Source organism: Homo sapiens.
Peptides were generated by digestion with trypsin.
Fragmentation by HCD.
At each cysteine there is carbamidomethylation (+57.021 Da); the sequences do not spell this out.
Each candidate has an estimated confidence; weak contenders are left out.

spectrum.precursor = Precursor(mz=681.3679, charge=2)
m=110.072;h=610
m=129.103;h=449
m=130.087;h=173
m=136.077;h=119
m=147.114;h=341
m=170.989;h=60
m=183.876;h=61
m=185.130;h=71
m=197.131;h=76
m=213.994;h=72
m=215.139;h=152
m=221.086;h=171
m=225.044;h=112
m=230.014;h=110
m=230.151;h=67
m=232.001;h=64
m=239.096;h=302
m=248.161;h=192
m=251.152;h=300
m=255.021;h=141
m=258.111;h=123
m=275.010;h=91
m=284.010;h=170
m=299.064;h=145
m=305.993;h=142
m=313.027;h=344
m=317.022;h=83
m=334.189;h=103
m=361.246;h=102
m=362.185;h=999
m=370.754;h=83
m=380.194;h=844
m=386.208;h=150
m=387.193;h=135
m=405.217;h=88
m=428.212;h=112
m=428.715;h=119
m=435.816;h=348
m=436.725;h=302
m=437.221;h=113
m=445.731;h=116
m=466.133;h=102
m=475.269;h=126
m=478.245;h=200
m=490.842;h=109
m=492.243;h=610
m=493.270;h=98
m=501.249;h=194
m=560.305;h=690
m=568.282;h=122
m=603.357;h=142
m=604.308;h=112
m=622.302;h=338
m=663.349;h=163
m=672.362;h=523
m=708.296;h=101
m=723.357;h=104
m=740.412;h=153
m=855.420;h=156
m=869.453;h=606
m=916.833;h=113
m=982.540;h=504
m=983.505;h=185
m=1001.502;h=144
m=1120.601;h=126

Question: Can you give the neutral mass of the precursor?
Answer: 1360.721 Da [(m/z − 1.00728) × 2].

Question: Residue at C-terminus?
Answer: K (lysine).

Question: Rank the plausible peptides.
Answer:
1. ELHLEHNQLTK: 0.99

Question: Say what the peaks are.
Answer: 362.185 -> b3-H2O, 380.194 -> b3, 560.305 -> y9++, 110.072 -> H immonium, 492.243 -> b8-H2O++, 869.453 -> y7, 672.362 -> prec-H2O++, 982.540 -> y8, 129.103 -> y1-H2O, 147.114 -> y1, 251.152 -> LH internal, 501.249 -> b8++, 248.161 -> y2, 130.087 -> y1-NH3, 855.420 -> b7-H2O, 740.412 -> y6, 215.139 -> a2, 1001.502 -> b8, 603.357 -> y5, 475.269 -> b4-H2O, 428.715 -> b7-H2O++ isotope, 437.221 -> b7++, 428.212 -> b7-H2O++, 604.308 -> b5-H2O, 361.246 -> y3, 493.270 -> b4, 230.151 -> y2-H2O

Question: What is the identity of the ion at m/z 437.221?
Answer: The peak at m/z 437.221 comes from b7++, that is, the first 7 residues (ELHLEHN), charge 2+.